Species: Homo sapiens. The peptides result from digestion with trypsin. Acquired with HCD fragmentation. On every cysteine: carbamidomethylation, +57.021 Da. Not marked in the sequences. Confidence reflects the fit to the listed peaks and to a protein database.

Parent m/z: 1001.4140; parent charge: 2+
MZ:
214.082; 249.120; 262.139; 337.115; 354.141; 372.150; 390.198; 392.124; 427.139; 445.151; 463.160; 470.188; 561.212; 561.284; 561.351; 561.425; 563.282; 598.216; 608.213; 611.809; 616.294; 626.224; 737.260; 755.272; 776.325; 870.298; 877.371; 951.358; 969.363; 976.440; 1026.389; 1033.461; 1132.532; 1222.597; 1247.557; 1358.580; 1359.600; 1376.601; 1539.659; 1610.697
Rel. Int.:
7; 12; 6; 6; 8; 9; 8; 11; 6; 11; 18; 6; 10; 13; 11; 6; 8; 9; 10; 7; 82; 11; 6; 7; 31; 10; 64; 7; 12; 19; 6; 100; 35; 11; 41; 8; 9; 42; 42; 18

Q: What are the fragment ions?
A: y2 +DK at 262.139, y3 +Q at 390.198, y5 +PE at 616.294, y6 +C at 776.325, y7 +T at 877.371, y8 +V at 976.440, y9 +G at 1033.461, y10 +V at 1132.532, y11 +D at 1247.557, y12 +Q[Deamidated] at 1376.601, y13 +Y at 1539.659, y14 +A at 1610.697, b4 at 392.124, b5 +A at 463.160, b6 +Y at 626.224, b7 +Q[Deamidated] at 755.272, b8 +D at 870.298, b9 +V at 969.363, b10 +G at 1026.389, y12-H2O at 1358.580, b3-H2O at 214.082, b5-H2O at 445.151, b6-H2O at 608.213, b7-H2O at 737.260, b9-H2O at 951.358, int(PEQD) at 470.188

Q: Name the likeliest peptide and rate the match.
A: SSGCAYQ[Deamidated]DVGVTCPEQDK [secure]

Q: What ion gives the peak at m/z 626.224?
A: m/z 626.224, ion b6, the first 6 residues (SSGCAY), charge 1+.

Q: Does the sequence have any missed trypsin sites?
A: No.